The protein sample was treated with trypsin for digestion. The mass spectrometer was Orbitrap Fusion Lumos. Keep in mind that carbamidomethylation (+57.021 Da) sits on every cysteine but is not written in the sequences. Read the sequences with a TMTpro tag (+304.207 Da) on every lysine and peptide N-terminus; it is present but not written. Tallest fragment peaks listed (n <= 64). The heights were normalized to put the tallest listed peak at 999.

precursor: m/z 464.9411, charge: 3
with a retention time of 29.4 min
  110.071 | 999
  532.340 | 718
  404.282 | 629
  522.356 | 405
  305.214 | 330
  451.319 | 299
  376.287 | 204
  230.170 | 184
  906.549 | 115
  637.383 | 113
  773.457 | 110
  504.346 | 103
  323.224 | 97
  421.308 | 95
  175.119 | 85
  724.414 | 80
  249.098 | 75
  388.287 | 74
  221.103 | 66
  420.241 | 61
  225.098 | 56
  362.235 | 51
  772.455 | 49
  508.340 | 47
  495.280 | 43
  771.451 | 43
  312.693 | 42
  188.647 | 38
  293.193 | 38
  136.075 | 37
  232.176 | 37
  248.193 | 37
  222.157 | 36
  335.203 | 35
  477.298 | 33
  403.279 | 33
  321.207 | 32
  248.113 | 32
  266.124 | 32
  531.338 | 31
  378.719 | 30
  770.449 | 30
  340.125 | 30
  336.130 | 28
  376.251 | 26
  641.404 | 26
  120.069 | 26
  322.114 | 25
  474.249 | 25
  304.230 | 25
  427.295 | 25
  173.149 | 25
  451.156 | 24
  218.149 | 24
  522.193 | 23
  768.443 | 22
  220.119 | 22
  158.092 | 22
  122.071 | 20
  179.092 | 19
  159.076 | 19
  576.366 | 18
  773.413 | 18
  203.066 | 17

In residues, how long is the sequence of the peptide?
Residues: 7.

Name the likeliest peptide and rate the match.
LNHTDGK
Assignment confidence: 90%

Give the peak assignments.
110.071  imm. H
305.214  intact tag
335.203  b3(2+)
451.319  y1
504.346  a2
508.340  y2
532.340  b2
641.404  a3
724.414  y4
770.449  b4

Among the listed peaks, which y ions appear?
y1, y2 and y4.

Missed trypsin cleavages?
Count: 0.

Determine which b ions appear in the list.
b2, b3 and b4.

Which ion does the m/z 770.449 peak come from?
At m/z 770.449 the ion is b4, which denotes the first 4 residues (LNHT), charge 1+.